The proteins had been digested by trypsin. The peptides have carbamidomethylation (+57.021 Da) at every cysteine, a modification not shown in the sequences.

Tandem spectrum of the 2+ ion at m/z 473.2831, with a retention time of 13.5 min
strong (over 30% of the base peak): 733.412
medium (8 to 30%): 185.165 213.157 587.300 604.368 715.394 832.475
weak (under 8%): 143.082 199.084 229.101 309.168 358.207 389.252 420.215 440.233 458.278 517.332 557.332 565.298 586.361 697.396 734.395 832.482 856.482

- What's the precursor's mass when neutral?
  944.552 Da; that is (m/z − 1.00728) times 2.

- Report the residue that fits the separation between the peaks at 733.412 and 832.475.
  Difference 99.063, in line with valine (V) (residue mass 99.068).

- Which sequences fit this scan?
  LVESKLEK 99%

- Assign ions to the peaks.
  * 389.25 = y3
* 517.33 = y4
* 604.37 = y5
* 733.41 = y6
* 832.48 = y7
* 213.16 = b2
* 557.33 = b5
* 586.36 = y5-H2O
* 715.39 = y6-H2O
* 358.21 = y6-H2O²⁺
* 185.17 = a2

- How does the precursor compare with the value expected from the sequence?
  The calculated m/z is 473.2844, so the error is -2.7 ppm.

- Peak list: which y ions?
  y3, y4, y5, y6 and y7.

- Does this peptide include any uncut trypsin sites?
  Total missed: 1 (after K5).